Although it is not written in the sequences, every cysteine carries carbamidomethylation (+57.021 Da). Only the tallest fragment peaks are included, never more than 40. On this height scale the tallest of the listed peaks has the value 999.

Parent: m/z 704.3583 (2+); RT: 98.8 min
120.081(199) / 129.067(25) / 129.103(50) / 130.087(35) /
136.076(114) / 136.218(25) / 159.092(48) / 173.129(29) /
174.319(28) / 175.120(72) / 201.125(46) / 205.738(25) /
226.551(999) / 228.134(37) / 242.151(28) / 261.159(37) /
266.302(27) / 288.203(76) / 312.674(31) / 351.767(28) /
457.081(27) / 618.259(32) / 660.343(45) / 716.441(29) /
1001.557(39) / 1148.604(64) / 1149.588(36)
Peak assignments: 175.120 y1 +R; 288.203 y2 +L; 660.343 y5 +EGW; 1001.557 y8 +DLL; 1148.604 y9 +F; 618.259 b5-NH3; 120.081 imm. F; 159.092 imm. W
Best match: QMFDLLEGWLR
Match probability: 99%
Mods: none
Monoisotopic mass: 1406.7017 Da
Precursor mass error: +0.3 ppm
Measured neutral mass: 1406.702 Da
Stretches of unproven order: Q1-M2, D4-L6, E7-W9

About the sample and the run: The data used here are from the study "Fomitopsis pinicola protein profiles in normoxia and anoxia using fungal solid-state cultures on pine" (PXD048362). Biological source: Fomitopsis pinicola. Protease: trypsin. Measurements were performed with Orbitrap Exploris 480 as the instrument.